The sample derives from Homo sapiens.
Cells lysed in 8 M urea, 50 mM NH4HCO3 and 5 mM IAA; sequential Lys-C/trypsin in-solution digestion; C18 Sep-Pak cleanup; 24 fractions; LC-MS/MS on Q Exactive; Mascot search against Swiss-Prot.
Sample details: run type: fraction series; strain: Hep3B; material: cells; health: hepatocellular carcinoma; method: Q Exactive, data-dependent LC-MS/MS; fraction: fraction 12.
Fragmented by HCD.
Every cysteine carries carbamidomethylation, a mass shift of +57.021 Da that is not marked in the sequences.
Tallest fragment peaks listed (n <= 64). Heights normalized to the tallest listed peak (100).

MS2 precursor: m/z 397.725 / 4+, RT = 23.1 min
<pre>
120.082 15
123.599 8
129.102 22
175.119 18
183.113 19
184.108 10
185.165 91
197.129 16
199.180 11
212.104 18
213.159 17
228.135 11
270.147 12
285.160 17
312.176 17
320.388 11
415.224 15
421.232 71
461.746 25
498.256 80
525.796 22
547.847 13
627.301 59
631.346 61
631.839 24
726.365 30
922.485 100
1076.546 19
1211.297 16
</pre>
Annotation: y1 +R (175.119), y2 +H (312.176), y3 +W (498.256), y4 +E (627.301), y5 +V (726.365), y7 +PV (922.485), y7++ (461.746), y8++ +K (525.796), y10++ +PN (631.346), y10+++ (421.232), b2 +VL (213.159), a2 (185.165), int. NP-CO (184.108), int. PV (197.129), int. NP (212.104), int. LN (228.135)
Candidate: VLNPNKPVVEWHR
Posterior probability: 99%
Close rivals: none
Modifications: none | Formula: C73H114N22O18 | Calculated monoisotopic mass: 1586.8681 Da | Order not fixed by the main ion series: V1-L2, P4-N5, P7-V8